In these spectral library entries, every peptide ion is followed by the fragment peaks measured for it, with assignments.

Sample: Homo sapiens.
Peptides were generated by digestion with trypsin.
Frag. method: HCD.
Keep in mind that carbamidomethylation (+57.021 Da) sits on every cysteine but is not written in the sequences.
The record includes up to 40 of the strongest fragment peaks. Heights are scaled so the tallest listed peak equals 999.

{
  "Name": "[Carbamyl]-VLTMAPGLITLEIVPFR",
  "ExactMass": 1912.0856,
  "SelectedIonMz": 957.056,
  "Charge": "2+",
  "moz": [115.087, 120.081, 143.081, 155.082, 175.119, 197.129, 215.139, 233.095, 256.165, 268.165, 296.197, 304.132, 328.169, 339.203, 353.255, 357.213, 381.250, 417.215, 419.240, 428.195, 464.287, 470.243, 488.253, 518.308, 541.278, 559.291, 630.348, 631.395, 677.908, 724.426, 760.437, 837.517, 873.521, 974.566, 1087.651, 1200.733, 1257.758, 1354.810, 1425.846, 1556.898],
  "i": [59, 67, 143, 35, 57, 33, 30, 54, 230, 73, 47, 75, 43, 840, 39, 389, 55, 44, 338, 32, 44, 546, 197, 149, 32, 167, 29, 73, 76, 54, 104, 33, 74, 187, 144, 32, 49, 999, 193, 47],
  "assignment": ["a1", "imm. F", "b1", "int. PG", "y1", "int. VP", "int. LT", "int. TM", "b2", "int. PGL", "", "int. TMA", "", "b3-18", "", "b3", "int. PGLI", "int. LTMA", "y3", "", "", "b4-18", "b4", "y4", "b5-18", "b5", "", "y5", "y12(2+)", "", "y6", "", "y7", "y8", "y9", "y10", "y11", "y12", "y13", "y14"]
}
Reliability: 0.99